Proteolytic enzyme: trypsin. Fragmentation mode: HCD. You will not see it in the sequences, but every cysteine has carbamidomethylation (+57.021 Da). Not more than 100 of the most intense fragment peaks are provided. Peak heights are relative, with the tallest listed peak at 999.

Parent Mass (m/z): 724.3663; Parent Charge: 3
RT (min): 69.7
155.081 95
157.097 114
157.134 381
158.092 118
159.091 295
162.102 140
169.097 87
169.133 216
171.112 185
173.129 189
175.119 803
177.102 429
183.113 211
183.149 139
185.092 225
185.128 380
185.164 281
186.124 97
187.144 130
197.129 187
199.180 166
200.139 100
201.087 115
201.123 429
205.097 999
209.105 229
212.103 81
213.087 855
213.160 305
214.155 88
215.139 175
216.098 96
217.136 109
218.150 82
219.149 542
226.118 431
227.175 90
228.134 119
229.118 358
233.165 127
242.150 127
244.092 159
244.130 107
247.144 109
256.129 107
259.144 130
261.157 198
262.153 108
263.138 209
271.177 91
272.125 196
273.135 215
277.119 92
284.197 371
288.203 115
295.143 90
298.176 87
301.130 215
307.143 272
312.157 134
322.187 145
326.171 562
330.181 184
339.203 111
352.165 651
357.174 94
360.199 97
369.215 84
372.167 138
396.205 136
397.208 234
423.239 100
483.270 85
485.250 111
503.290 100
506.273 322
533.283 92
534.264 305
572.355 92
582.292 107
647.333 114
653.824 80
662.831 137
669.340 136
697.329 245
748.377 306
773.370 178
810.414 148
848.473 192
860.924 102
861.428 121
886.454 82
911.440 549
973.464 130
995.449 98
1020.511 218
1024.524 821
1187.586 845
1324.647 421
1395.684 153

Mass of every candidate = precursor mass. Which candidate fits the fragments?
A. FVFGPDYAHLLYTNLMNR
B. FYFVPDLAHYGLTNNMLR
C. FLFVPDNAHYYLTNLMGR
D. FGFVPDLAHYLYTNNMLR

Final answer: D, FGFVPDLAHYLYTNNMLR.

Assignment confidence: very high, 99%
Peak assignments:
- 175.119: y1
- 288.203: y2
- 533.283: y4
- 647.333: y5
- 748.377: y6
- 911.440: y7
- 1024.524: y8
- 1187.586: y9
- 1324.647: y10
- 662.831: y10²⁺
- 1395.684: y11
- 860.924: y14²⁺
- 205.097: b2
- 352.165: b3
- 158.092: y1-NH3
- 271.177: y2-NH3
- 653.824: y10-H2O²⁺
- 177.102: a2
- 312.157: int VPD
- 322.187: int LAH
- 326.171: int PDL
- 372.167: int AHY
- 397.208: int PDLA
- 485.250: int LAHY
- 534.264: int PDLAH
- 697.329: int PDLAHY
- 861.428: y14²⁺+i